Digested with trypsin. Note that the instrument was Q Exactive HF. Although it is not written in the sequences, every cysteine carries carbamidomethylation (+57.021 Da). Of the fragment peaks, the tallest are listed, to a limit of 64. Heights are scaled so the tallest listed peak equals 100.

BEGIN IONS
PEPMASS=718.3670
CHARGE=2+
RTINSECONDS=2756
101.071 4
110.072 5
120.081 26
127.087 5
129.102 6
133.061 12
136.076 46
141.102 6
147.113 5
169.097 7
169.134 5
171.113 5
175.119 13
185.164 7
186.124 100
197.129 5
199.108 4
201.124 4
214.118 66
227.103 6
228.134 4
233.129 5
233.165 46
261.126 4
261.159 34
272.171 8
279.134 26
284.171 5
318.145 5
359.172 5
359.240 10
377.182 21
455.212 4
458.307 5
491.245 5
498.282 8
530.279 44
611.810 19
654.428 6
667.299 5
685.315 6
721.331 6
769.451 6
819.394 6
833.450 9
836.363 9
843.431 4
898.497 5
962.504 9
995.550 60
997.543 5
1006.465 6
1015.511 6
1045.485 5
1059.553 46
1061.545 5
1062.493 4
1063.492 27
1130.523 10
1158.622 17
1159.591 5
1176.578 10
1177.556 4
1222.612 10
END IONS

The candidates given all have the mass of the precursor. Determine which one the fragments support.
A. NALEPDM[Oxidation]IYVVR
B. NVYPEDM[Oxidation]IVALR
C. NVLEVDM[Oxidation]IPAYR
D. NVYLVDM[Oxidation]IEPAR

Best fit: B

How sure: almost certain, 99%
Matched peaks: y1 +R (175.119), y3 +AL (359.240), y4 +V (458.307), y7 +DM[Oxidation]I (833.450), y8 +E (962.504), y9 +P (1059.553), y9^2+ (530.279), y10 +Y (1222.612), y10^2+ (611.810), b2 +NV (214.118), b3 +Y (377.182), y6-64 (654.428), y7-64 (769.451), y8-64 (898.497), y9-64 (995.550), y9-64^2+ (498.282), y10-64 (1158.622), b3-18 (359.172), b10-18 (1130.523), a2 (186.124), internal VA (171.113), internal PE-28 (199.108), internal PE (227.103), internal M[Oxidation]I (261.126), imm. Y (136.076)